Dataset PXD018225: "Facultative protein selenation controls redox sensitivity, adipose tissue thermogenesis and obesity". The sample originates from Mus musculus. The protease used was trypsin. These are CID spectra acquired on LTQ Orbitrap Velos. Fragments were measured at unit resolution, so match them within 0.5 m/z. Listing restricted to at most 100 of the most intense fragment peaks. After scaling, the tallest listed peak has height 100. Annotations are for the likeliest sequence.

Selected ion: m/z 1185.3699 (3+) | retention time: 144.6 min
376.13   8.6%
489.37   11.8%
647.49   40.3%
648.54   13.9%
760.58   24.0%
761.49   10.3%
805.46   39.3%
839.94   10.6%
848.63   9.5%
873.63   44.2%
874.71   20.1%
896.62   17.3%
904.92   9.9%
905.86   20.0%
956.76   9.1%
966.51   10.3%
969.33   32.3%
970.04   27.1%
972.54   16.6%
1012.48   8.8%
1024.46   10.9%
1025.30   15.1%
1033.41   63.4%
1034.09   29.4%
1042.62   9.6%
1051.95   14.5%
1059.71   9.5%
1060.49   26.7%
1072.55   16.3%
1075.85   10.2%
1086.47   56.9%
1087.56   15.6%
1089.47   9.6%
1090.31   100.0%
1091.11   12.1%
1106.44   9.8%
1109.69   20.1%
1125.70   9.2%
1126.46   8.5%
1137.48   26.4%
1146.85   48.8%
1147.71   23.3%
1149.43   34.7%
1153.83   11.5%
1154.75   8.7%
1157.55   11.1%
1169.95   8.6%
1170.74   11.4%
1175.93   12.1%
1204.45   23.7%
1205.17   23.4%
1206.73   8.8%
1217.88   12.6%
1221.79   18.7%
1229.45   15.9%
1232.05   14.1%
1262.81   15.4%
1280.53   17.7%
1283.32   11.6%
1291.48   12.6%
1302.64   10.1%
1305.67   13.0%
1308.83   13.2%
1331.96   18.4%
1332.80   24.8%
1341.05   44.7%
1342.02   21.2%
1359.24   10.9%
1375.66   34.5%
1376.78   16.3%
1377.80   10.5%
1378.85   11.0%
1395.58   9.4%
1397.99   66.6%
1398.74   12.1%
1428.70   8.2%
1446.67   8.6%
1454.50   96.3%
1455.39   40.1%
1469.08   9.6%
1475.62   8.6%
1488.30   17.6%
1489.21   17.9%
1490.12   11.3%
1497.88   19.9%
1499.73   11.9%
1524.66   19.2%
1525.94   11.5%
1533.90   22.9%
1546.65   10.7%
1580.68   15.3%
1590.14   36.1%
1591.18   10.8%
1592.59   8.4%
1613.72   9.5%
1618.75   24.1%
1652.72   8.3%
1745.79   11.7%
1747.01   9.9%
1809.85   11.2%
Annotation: 489.37 [y2] | 647.49 [y4] | 648.54 [y4+i] | 760.58 [y5] | 761.49 [y5+i] | 805.46 [b11^2] | 873.63 [y6] | 874.71 [y6+i] | 896.62 [b4 or b13-H2O^2] | 905.86 [b13^2] | 969.33 [b14^2] | 1033.41 [b15^2] | 1059.71 [y8] | 1090.31 [b16^2] | 1146.85 [y9] | 1147.71 [y9+i] | 1308.83 [b8] | 1341.05 [b21^2] | 1375.66 [y11] | 1376.78 [y11+i] | 1397.99 [b22^2] | 1454.50 [b23^2] | 1497.88 [b24^2] | 1590.14 [b26^2]
Candidate sequences:
#1 [+229.1629]-K[+229.1629]VPILVAQ[+0.9840]EGDSLQQLNDSSVIISALK[+229.1629]	0.45
#2 [+229.1629]-K[+229.1629]VPILVAQEGDSLQQ[+0.9840]LNDSSVIISALK[+229.1629]	0.10
#3 [+229.1629]-K[+229.1629]VPILVAQEGDSLQ[+0.9840]QLNDSSVIISALK[+229.1629]	0.10
#4 [+229.1629]-K[+229.1629]VPILVAQEGDSLQQLN[+0.9840]DSSVIISALK[+229.1629]	0.10
#5 none of these	0.25
These differ only in where the modification sits.